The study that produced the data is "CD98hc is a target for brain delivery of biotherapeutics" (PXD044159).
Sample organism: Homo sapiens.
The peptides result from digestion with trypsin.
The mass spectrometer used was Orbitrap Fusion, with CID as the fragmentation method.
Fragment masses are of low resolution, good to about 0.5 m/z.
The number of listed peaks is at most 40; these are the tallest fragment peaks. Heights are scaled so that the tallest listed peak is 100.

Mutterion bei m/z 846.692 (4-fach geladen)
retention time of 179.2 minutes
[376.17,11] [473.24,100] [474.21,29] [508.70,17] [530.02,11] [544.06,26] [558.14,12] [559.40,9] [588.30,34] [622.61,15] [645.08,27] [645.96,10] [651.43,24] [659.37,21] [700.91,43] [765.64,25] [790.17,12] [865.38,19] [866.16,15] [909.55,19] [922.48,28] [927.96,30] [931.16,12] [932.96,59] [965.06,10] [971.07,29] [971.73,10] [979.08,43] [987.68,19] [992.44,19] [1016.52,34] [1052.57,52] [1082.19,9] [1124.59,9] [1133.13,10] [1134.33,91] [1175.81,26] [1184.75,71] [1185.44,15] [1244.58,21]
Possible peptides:
* (+229.16)-VFQGVLELEGVEGQELFYTPEMADPK(+229.16), 0.90
Monoisotopic mass: 3382.7412 Da | Cleavages seen: 13 of 25 | Source protein: Agrin (AGRN, O00468) | Taxon: Homo sapiens | Stretches of unproven order: V1-E9, G13-E15, P20-M22
Labelled peaks: {"473.24": "y2", "1134.33": "b18 2+", "1184.75": "b19 2+", "1052.57": "b17 2+", "979.08": "b16 2+", "700.91": "b11 2+", "1016.52": "y7", "588.30": "y3", "927.96": "y14 2+", "474.21": "y2 13C", "922.48": "b15 2+", "1175.81": "b19-H2O 2+", "651.43": "b10 2+", "659.37": "y4", "1244.58": "b9", "992.44": "y15 2+", "508.70": "y7 2+", "376.17": "y1", "559.40": "y8 2+"}